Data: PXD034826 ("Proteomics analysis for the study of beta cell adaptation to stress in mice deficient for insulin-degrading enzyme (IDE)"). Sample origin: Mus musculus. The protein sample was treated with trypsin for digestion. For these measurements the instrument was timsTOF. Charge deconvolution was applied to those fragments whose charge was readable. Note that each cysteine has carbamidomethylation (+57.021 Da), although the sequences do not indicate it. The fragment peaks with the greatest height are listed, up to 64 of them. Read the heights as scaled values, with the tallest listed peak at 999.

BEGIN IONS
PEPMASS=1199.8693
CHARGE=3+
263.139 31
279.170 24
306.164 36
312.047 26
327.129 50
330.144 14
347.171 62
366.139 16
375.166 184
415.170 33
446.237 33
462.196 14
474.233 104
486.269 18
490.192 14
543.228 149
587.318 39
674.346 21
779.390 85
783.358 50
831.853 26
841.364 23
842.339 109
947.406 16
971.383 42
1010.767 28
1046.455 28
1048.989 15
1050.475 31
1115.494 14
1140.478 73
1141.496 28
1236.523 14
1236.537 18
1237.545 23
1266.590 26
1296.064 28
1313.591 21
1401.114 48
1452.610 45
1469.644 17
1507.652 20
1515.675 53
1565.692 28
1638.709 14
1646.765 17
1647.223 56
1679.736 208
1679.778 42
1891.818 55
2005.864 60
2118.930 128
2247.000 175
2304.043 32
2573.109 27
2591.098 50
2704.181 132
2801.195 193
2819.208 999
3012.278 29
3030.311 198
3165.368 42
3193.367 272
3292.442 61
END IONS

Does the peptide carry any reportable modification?
Negative.

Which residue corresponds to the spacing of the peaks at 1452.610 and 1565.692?
The residue mass of leucine or isoleucine (L/I) is 113.084, which matches the gap of 113.082.

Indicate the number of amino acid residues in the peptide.
33 residues in total.

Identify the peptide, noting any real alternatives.
HGGYQPSDEHKTDLNPDNLQGGDDLDPNYVLSS
Reliability: very strong

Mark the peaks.
306.164 [y3], 779.390 [y7], 1237.545 [y11], 415.170 [b4], 543.228 [b5], 842.339 [b8], 971.383 [b9], 1236.537 [b11], 1452.610 [b13], 1565.692 [b14], 783.358 [b14^2], 1679.736 [b15], 1891.818 [b17], 2005.864 [b18], 2118.930 [b19], 2247.000 [b20], 2304.043 [b21], 2591.098 [b24], 1296.064 [b24^2], 2704.181 [b25], 2819.208 [b26], 3030.311 [b28], 3193.367 [b29], 3292.442 [b30], 831.853 [b15-NH3^2], 1115.494 [b20-NH3^2], 2573.109 [b24-H2O], 2801.195 [b26-H2O], 1401.114 [b26-H2O^2], 3012.278 [b28-H2O], 3165.368 [a29], 263.139 [internal-YV], 327.129 [internal-NPD], 375.166 [internal-PNY], 474.233 [internal-PNYV], 490.192 [internal-DPNY], 587.318 [internal-PNYVL], 674.346 [internal-PNYVLS]